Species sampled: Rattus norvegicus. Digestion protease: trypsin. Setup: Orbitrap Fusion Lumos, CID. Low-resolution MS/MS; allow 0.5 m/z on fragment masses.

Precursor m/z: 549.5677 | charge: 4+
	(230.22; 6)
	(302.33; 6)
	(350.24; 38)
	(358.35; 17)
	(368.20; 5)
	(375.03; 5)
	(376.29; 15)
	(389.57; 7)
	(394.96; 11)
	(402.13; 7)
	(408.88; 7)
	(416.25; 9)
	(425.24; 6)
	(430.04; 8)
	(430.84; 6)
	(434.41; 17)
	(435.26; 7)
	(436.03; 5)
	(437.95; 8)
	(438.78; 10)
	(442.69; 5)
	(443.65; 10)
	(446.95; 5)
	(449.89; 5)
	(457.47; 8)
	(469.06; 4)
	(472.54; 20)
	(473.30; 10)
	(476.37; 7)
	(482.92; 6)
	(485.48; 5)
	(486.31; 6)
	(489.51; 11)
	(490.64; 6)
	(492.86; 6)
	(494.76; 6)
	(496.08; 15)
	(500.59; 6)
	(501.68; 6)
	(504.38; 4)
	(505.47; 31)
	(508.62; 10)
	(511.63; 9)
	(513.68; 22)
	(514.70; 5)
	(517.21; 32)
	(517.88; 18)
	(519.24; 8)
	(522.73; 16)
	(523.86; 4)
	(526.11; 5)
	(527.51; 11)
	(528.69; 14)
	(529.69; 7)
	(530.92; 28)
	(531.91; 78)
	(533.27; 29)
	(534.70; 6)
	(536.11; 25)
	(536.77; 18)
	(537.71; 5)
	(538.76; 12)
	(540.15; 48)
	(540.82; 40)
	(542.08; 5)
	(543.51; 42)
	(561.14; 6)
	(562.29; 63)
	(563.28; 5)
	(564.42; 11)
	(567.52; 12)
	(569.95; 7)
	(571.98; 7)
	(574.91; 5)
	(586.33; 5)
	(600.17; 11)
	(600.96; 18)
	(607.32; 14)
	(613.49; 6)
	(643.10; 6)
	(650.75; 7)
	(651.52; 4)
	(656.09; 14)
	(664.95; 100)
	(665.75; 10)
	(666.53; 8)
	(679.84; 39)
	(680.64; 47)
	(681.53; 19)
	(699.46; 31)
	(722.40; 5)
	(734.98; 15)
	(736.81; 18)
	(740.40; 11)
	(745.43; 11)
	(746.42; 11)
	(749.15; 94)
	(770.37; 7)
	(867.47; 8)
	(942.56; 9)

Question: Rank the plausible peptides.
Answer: (+229.16)-QK(+229.16)TQQQQPAHGEK(+229.16)
Assignment confidence: 99%

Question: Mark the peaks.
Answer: y(4)++ = 350.24; y(1) = 376.29; y(6)++ = 434.41; y(2) = 505.47; y(3) or y(8)++ = 562.29; b(6)++ = 600.96; b(7)-H2O++ = 656.09; b(7)++ = 664.95; y(4) = 699.46; b(9)++ = 749.15; y(5) = 770.37; y(6) = 867.47

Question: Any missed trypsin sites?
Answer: Missed sites: 1, after K2.